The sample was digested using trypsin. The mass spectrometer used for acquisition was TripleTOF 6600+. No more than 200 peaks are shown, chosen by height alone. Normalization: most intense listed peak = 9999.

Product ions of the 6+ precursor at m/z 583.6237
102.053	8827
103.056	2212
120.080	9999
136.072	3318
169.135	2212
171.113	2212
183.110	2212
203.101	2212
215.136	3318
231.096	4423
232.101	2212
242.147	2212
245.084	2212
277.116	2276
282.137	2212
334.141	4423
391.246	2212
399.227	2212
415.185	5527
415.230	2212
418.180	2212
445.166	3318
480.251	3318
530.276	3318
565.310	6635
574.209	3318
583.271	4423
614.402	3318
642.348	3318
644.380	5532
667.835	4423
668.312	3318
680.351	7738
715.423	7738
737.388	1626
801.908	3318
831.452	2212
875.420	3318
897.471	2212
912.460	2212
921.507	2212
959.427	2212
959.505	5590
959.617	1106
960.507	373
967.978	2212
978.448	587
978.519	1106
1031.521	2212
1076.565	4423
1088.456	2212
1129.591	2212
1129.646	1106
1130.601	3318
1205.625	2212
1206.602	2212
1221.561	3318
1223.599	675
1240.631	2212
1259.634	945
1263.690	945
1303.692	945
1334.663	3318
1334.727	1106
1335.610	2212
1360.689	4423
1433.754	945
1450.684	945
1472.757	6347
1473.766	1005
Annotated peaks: 644.38 (y5); 715.42 (y6 +A); 959.51 (y8 +ED); 480.25 (y8²⁺); 1129.59 (y10 +AV); 565.31 (y10²⁺); 680.35 (y12²⁺ +TE); 1472.76 (y13 +L); 967.98 (y17²⁺); 171.11 (b2 +LG); 399.23 (b4 +LD); 1076.57 (b10); 1205.63 (b11 +E); 1334.66 (b12 +E); 667.84 (b12²⁺); 1240.63 (y11-H2O); 530.28 (b10-NH3²⁺); 334.14 (internal GEF); 415.19 (internal GLDE); 120.08 (immonium F); 960.51 (y8 iso1); 1473.77 (y13 iso1)
First choice: LGLDETYKGVEEVEGEFELTEAVEDAPRPFK
Reliability: 90%
Elemental formula: C156H238N36O55; Theoretical neutral mass: 3495.6933 Da; Error: +1.5 ppm; Bonds covered: 12 of 30; Observed mass: 3495.699 Da; Order not shown by the fragments: L1-G2, L3-D4, E5-V10, V13-E14, G15-E18, T20-E21, A22-V23, E24-D25, P27-K31